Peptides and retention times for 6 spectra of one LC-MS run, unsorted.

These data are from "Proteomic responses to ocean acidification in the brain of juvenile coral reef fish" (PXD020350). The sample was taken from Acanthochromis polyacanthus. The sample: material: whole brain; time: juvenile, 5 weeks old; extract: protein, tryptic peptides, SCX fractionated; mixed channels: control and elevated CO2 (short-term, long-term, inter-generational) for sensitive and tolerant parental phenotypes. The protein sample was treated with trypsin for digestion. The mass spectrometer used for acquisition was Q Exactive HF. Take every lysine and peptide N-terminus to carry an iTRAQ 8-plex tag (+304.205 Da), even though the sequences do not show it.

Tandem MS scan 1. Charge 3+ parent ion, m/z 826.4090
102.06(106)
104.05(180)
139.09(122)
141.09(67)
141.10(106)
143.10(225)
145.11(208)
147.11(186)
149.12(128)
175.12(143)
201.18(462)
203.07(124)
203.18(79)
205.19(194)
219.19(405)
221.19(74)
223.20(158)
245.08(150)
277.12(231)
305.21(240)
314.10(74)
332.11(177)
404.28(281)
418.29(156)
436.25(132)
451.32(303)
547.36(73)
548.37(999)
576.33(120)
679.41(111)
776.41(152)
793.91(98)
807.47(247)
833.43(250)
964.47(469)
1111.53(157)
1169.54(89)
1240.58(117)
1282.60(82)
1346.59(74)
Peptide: VGDAEGMFESDEVGAMPK - 99%
Fragment ions:
102.06(106) "E immonium"
104.05(180) "M immonium"
139.09(122) "?"
141.09(67) "?"
141.10(106) "?"
143.10(225) "?"
145.11(208) "?"
147.11(186) "?"
149.12(128) "?"
175.12(143) "?"
201.18(462) "?"
203.07(124) "internal-SD"
203.18(79) "?"
205.19(194) "?"
219.19(405) "?"
221.19(74) "?"
223.20(158) "?"
245.08(150) "internal-DE"
277.12(231) "internal-FE"
305.21(240) "tag ion"
314.10(74) "internal-ESD-H2O"
332.11(177) "internal-ESD"
404.28(281) "b1"
418.29(156) "?"
436.25(132) "?"
451.32(303) "y1"
547.36(73) "?"
548.37(999) "y2"
576.33(120) "b3"
679.41(111) "y3"
776.41(152) "b5"
793.91(98) "?"
807.47(247) "y5"
833.43(250) "b6"
964.47(469) "b7"
1111.53(157) "b8"
1169.54(89) "?"
1240.58(117) "b9"
1282.60(82) "?"
1346.59(74) "?"
RT: 30.4 min

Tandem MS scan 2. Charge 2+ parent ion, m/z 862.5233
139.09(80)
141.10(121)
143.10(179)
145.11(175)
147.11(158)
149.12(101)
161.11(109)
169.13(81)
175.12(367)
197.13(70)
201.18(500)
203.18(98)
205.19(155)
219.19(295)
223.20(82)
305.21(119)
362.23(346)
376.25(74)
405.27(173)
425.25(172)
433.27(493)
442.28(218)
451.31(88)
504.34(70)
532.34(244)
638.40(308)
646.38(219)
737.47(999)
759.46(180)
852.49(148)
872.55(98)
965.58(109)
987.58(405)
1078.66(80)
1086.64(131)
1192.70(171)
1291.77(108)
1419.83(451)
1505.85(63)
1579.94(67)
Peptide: GAVNLLDVPVPVAR - 99%
Fragment ions:
139.09(80) "?"
141.10(121) "?"
143.10(179) "?"
145.11(175) "?"
147.11(158) "?"
149.12(101) "?"
161.11(109) "?"
169.13(81) "internal-VP-CO"
175.12(367) "y1"
197.13(70) "internal-VP"
201.18(500) "?"
203.18(98) "?"
205.19(155) "?"
219.19(295) "?"
223.20(82) "?"
305.21(119) "tag ion"
362.23(346) "b1"
376.25(74) "?"
405.27(173) "a2"
425.25(172) "y4-NH3"
433.27(493) "b2"
442.28(218) "y4"
451.31(88) "?"
504.34(70) "a3"
532.34(244) "b3"
638.40(308) "y6"
646.38(219) "b4"
737.47(999) "y7"
759.46(180) "b5"
852.49(148) "y8"
872.55(98) "b6"
965.58(109) "y9"
987.58(405) "b7"
1078.66(80) "y10"
1086.64(131) "b8"
1192.70(171) "y11"
1291.77(108) "y12"
1419.83(451) "?"
1505.85(63) "?"
1579.94(67) "?"
RT: 33.6 min

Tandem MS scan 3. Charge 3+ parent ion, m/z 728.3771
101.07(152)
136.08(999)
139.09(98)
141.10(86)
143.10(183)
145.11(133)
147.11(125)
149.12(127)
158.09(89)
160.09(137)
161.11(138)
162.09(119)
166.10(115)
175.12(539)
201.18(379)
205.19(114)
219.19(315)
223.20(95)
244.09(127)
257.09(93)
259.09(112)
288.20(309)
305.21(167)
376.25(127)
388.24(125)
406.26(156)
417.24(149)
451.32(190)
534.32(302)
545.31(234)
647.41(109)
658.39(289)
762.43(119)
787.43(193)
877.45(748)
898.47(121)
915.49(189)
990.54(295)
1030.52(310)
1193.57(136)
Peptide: TQLDDLYDQELQELR - 99%
Fragment ions:
101.07(152) "Q immonium"
136.08(999) "Y immonium"
139.09(98) "?"
141.10(86) "?"
143.10(183) "?"
145.11(133) "?"
147.11(125) "?"
149.12(127) "?"
158.09(89) "y1-NH3"
160.09(137) "?"
161.11(138) "?"
162.09(119) "?"
166.10(115) "?"
175.12(539) "y1"
201.18(379) "?"
205.19(114) "?"
219.19(315) "?"
223.20(95) "?"
244.09(127) "internal-DQ"
257.09(93) "?"
259.09(112) "?"
288.20(309) "y2"
305.21(167) "?"
376.25(127) "?"
388.24(125) "?"
406.26(156) "b1"
417.24(149) "y3"
451.32(190) "?"
534.32(302) "b2"
545.31(234) "y4"
647.41(109) "b3"
658.39(289) "y5"
762.43(119) "b4"
787.43(193) "y6"
877.45(748) "b5"
898.47(121) "y7-NH3"
915.49(189) "y7"
990.54(295) "b6"
1030.52(310) "y8"
1193.57(136) "y9"
RT: 34.3 min

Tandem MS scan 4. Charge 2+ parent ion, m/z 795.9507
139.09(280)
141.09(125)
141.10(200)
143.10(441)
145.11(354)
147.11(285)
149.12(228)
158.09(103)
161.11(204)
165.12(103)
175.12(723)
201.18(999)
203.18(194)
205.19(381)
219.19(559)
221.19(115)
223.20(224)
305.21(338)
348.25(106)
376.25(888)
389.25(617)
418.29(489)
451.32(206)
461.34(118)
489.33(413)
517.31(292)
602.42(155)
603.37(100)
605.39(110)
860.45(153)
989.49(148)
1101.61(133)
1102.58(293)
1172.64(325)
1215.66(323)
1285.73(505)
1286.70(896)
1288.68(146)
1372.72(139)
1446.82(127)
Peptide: ALLENELDTIR - 99%
Fragment ions:
139.09(280) "?"
141.09(125) "?"
141.10(200) "?"
143.10(441) "?"
145.11(354) "?"
147.11(285) "?"
149.12(228) "?"
158.09(103) "y1-NH3"
161.11(204) "?"
165.12(103) "?"
175.12(723) "y1"
201.18(999) "?"
203.18(194) "?"
205.19(381) "?"
219.19(559) "?"
221.19(115) "?"
223.20(224) "?"
305.21(338) "tag ion"
348.25(106) "a1"
376.25(888) "b1"
389.25(617) "y3"
418.29(489) "?"
451.32(206) "?"
461.34(118) "a2"
489.33(413) "b2"
517.31(292) "?"
602.42(155) "b3"
603.37(100) "?"
605.39(110) "?"
860.45(153) "y7"
989.49(148) "y8"
1101.61(133) "?"
1102.58(293) "y9"
1172.64(325) "?"
1215.66(323) "y10"
1285.73(505) "?"
1286.70(896) "?"
1288.68(146) "?"
1372.72(139) "?"
1446.82(127) "?"
RT: 30.6 min

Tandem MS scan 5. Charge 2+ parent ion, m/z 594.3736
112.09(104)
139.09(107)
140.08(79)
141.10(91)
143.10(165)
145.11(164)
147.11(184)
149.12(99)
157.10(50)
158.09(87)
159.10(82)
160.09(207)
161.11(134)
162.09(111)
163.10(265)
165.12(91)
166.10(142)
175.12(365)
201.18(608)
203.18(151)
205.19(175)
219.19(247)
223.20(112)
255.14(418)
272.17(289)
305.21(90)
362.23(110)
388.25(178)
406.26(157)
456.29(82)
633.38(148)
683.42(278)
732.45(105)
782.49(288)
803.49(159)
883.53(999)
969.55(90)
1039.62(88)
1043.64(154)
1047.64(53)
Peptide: TVGAVALPR - 99%
Fragment ions:
112.09(104) "R-NH3 immonium"
139.09(107) "?"
140.08(79) "?"
141.10(91) "?"
143.10(165) "?"
145.11(164) "?"
147.11(184) "?"
149.12(99) "?"
157.10(50) "?"
158.09(87) "y1-NH3"
159.10(82) "?"
160.09(207) "?"
161.11(134) "?"
162.09(111) "?"
163.10(265) "?"
165.12(91) "?"
166.10(142) "?"
175.12(365) "y1"
201.18(608) "?"
203.18(151) "?"
205.19(175) "?"
219.19(247) "?"
223.20(112) "?"
255.14(418) "y2-NH3"
272.17(289) "y2"
305.21(90) "?"
362.23(110) "?"
388.25(178) "?"
406.26(157) "b1"
456.29(82) "y4"
633.38(148) "b4"
683.42(278) "y7"
732.45(105) "b5"
782.49(288) "y8"
803.49(159) "b6"
883.53(999) "?"
969.55(90) "?"
1039.62(88) "?"
1043.64(154) "?"
1047.64(53) "?"
RT: 20.2 min

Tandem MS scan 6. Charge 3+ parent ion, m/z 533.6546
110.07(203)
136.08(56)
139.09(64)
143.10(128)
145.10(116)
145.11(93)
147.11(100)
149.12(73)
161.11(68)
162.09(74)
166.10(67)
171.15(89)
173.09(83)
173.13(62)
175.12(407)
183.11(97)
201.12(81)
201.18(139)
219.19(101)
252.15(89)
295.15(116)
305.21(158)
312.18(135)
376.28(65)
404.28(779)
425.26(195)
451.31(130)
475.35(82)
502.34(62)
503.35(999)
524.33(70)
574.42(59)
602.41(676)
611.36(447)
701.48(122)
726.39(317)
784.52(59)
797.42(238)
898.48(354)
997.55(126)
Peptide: VVVVTADSVIHR - 99%
Fragment ions:
110.07(203) "H immonium"
136.08(56) "?"
139.09(64) "?"
143.10(128) "?"
145.10(116) "internal-TA-CO"
145.11(93) "?"
147.11(100) "?"
149.12(73) "?"
161.11(68) "?"
162.09(74) "?"
166.10(67) "?"
171.15(89) "?"
173.09(83) "internal-TA"
173.13(62) "internal-VT-CO"
175.12(407) "y1"
183.11(97) "internal-VT-H2O"
201.12(81) "internal-VT"
201.18(139) "?"
219.19(101) "?"
252.15(89) "?"
295.15(116) "y2-NH3"
305.21(158) "?"
312.18(135) "y2"
376.28(65) "a1"
404.28(779) "b1"
425.26(195) "y3"
451.31(130) "?"
475.35(82) "a2"
502.34(62) "?"
503.35(999) "b2"
524.33(70) "y4"
574.42(59) "a3"
602.41(676) "b3"
611.36(447) "y5"
701.48(122) "b4"
726.39(317) "y6"
784.52(59) "b5-H2O"
797.42(238) "y7"
898.48(354) "y8"
997.55(126) "y9"
RT: 24.9 min